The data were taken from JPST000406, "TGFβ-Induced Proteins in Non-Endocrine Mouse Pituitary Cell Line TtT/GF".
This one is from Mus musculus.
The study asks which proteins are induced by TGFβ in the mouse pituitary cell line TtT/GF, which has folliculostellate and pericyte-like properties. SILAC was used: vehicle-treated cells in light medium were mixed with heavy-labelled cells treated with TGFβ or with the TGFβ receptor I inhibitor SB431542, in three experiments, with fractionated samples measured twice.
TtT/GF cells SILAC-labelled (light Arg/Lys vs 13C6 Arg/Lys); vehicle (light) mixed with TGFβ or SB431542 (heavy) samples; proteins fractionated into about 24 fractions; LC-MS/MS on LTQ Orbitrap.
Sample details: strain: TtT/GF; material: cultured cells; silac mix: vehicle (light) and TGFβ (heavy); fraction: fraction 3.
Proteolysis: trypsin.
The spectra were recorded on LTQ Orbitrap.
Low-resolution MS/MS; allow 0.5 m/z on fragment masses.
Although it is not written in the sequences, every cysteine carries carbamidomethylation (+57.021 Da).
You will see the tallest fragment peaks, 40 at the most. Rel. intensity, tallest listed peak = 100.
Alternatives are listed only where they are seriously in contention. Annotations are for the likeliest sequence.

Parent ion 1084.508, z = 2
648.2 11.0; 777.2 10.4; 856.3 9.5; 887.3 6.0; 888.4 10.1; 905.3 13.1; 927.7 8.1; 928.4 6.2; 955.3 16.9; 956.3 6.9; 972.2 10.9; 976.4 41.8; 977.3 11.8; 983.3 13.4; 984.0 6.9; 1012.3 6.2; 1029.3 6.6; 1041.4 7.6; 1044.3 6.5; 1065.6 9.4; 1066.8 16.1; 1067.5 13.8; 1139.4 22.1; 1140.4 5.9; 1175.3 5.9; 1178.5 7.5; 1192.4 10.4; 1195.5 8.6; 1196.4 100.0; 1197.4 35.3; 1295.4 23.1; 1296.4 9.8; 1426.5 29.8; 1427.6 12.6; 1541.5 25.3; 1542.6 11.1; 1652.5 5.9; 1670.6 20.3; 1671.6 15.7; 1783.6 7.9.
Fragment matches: 648.2 (y(5)); 777.2 (y(6)); 905.3 (y(7)); 976.4 (y(8)); 1139.4 (y(9)); 1196.4 (y(10)); 1295.4 (y(11)); 1426.5 (y(12)); 1541.5 (y(13)); 1670.6 (y(14)); 1783.6 (y(15)); 927.7 (y(16) 2+); 972.2 (b(9)); 1029.3 (b(10)); 1192.4 (b(11)); 887.3 (y(7)-H2O); 1178.5 (y(10)-H2O); 1652.5 (y(14)-H2O); 856.3 (b(8)-NH3); 955.3 (b(9)-NH3); 1012.3 (b(10)-NH3); 1175.3 (b(11)-NH3); 956.3 (b(9)-NH3 iso1); 977.3 (y(8) iso1); 1140.4 (y(9) iso1); 1197.4 (y(10) iso1); 1296.4 (y(11) iso1); 1427.6 (y(12) iso1); 1542.6 (y(13) iso1); 1671.6 (y(14) iso1)
Plausible peptides:
  NAQAIEDMVGYAQETQHEK(+6.02) [0.99]
Theoretical neutral mass: 2166.9947 Da | Share of listed intensity explained: 84% | From protein: 26S proteasome non-ATPase regulatory subunit 1 (Psmd1, Q3TXS7) | Location: 525-543 | Organism: Mus musculus | Observed mass: 2167.001 Da | Residues the ladder does not order: N1-Q3, T15-K19